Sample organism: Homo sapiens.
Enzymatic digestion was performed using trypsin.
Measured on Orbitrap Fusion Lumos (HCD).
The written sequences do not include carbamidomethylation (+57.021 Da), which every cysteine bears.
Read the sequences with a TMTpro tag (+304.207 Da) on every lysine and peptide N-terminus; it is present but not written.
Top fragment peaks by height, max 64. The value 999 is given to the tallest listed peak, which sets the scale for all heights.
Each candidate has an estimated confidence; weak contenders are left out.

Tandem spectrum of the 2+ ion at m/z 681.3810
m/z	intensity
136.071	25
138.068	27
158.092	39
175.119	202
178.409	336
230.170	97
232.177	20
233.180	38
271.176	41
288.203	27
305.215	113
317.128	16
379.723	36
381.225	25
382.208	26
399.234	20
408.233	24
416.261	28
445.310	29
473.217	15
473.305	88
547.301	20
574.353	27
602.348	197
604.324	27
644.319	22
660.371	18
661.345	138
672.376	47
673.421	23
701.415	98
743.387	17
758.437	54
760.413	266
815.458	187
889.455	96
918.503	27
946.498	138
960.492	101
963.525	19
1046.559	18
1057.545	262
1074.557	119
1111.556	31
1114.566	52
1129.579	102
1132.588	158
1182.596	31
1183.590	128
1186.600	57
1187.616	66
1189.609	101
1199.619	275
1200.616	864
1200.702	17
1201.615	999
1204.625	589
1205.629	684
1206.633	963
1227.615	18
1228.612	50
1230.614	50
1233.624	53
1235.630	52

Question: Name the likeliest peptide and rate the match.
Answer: PAEVGGMQLR (almost certain)

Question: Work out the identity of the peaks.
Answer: 158.09 is y1-NH3 | 175.12 is y1 | 271.18 is y2-NH3 | 288.20 is y2 | 305.22 is intact tag | 317.13 is internal GMQ | 399.23 is y3-NH3 | 416.26 is y3 | 445.31 is a2 | 473.31 is b2 | 547.30 is y4 | 574.35 is a3 | 602.35 is b3 | 604.32 is y5 | 644.32 is y6-NH3 | 661.35 is y6 | 672.38 is p-H2O^2+ | 673.42 is a4 | 701.42 is b4 | 743.39 is y7-NH3 | 758.44 is b5 | 760.41 is y7 | 815.46 is b6 | 889.46 is y8 | 918.50 is a7 | 946.50 is b7 | 960.49 is y9 | 1046.56 is a8 | 1074.56 is b8

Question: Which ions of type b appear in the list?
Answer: b2, b3, b4, b5, b6, b7 and b8.

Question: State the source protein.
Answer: Deoxyuridine 5'-triphosphate nucleotidohydrolase, mitochondrial (DUT, P33316), residues 106 to 115.